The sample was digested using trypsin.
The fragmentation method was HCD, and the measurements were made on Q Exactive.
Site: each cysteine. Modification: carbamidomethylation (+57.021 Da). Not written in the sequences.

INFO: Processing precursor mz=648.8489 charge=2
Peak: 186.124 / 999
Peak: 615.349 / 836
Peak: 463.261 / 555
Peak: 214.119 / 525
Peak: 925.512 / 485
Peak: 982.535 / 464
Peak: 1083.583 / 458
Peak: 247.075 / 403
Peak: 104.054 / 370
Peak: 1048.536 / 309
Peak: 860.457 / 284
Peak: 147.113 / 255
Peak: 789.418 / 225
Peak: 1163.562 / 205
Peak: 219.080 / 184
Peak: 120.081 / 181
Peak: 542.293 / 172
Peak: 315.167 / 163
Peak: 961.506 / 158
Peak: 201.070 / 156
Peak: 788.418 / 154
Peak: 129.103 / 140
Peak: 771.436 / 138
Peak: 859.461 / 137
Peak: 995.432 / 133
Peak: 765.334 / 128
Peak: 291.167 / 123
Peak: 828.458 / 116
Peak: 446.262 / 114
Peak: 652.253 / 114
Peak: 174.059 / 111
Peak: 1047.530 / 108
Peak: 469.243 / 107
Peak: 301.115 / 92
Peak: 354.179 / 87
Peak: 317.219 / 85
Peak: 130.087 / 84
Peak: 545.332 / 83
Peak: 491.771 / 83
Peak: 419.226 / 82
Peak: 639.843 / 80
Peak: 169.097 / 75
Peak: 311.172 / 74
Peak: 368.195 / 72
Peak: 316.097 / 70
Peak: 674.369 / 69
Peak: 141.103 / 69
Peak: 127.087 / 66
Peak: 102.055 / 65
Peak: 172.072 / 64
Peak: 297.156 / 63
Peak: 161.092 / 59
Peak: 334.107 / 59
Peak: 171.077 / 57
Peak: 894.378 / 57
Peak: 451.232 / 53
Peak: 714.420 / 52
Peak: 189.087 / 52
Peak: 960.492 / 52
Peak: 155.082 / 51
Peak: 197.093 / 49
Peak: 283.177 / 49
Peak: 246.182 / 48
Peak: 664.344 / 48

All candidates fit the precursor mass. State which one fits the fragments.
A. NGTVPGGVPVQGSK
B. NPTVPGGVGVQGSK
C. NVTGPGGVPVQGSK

Answer: C

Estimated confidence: 0.99
Fragment annotation: a2 (186.124); y6 (615.349); y10(2+) (463.261); b2 (214.119); y10 (925.512); y11 (982.535); y12 (1083.583); b10-18 (860.457); y1 (147.113); y12(2+) (542.293); b3 (315.167); y1-18 (129.103); y8 (771.436); y3 (291.167); y9 (828.458); b5 (469.243); b4-18 (354.179); y1-17 (130.087); y11(2+) (491.771); y4 (419.226); p-18(2+) (639.843); int PGGV (311.172); int GP-28 (127.087); b3-18 (297.156); b5-18 (451.232); y7 (714.420); int GP (155.082); b2-17 (197.093); b8-18 (664.344)